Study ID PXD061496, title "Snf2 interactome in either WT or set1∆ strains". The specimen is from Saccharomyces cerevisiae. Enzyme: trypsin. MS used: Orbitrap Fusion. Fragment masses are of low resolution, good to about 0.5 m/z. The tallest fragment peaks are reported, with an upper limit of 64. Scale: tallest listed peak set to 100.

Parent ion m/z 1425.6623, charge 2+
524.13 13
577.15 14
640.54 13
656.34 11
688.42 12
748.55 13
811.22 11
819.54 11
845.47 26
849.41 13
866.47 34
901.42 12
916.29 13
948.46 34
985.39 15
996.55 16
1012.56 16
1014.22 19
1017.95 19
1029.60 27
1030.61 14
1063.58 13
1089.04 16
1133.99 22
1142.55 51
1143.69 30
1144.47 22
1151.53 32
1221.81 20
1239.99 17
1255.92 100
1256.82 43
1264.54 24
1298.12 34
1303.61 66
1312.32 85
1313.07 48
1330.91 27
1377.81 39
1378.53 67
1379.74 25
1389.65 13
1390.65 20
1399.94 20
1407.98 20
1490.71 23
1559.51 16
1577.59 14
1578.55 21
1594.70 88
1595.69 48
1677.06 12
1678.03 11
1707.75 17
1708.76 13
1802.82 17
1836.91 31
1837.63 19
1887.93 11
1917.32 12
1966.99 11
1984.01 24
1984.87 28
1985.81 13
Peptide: ILPLSNEVFEISENNSDSNSNNNGNK picked at isotope +1, probability 85%
PTMs: none | Elemental formula: C117H185N35O48 | Calculated mass: 2848.3111 Da | Bonds covered: 9 of 25 | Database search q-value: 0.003 | From protein: SWI/SNF chromatin-remodeling complex subunit SWI1 (SWI1, P09547) | Position in protein: 1154-1179 | Species: Saccharomyces cerevisiae | Order taken from the database: P3-V8, S12-E13, N15-S16, S18-K26
Assigned peaks: y9 948.46 | y10 1063.58 | y12 1264.54 | y13 1378.53 | y15 1594.70 | y16 1707.75 | y17 1836.91 | y18 1984.01 | y24 2+ 1312.32 | b8 866.47 | b10 1142.55 | b11 1255.92 | y14-NH3 1490.71 | y15-NH3 1577.59 | b8-NH3 849.41 | b9-NH3 996.55 | b10 isotope 1143.69 | b11 isotope 1256.82 | y15 isotope 1595.69 | y16 isotope 1708.76 | y18 isotope 1984.87